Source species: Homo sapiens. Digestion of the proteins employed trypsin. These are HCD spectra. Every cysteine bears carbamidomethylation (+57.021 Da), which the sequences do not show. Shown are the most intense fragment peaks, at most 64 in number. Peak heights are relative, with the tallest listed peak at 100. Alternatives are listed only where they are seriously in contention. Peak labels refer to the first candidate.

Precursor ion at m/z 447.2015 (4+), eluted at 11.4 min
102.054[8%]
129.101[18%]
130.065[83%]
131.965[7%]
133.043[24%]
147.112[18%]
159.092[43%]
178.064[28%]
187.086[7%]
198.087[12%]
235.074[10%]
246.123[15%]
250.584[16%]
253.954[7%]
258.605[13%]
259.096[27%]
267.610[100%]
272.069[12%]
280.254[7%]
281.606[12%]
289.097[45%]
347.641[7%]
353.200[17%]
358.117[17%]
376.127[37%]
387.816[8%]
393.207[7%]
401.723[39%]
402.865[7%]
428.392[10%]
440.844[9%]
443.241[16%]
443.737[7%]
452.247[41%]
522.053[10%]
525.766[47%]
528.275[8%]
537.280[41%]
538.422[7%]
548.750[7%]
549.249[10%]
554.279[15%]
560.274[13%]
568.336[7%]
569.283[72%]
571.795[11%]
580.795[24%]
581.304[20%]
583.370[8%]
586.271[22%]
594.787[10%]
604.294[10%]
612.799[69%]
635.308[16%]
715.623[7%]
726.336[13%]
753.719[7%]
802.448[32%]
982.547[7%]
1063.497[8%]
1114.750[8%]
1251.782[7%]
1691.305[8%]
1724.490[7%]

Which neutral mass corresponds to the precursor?
1784.777 Da = 4 × (m/z − 1.00728).

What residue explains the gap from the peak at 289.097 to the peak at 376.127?
Here the gap is 87.030, a match for serine (S) with its residue mass of 87.032.

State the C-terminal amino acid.
K, lysine.

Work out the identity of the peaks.
147.11  y1
568.34  y4
353.20  y5^2+
802.45  y6
401.72  y6^2+
452.25  y7^2+
525.77  y8^2+
569.28  y9^2+
612.80  y10^2+
289.10  b2
376.13  b3
129.10  y1-H2O
393.21  y6-NH3^2+
443.24  y7-H2O^2+
443.74  y7-NH3^2+
560.27  y9-H2O^2+
604.29  y10-NH3^2+
272.07  b2-NH3
358.12  b3-H2O
133.04  a1
235.07  SM(ox) internal
159.09  W immonium

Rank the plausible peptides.
CQSWSSM(ox)TPHRHQK
Estimated confidence: very high, 99%

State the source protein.
Plasminogen (PLG, P00747), residues 398 to 411.

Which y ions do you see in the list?
y1, y4, y5, y6, y7, y8, y9 and y10.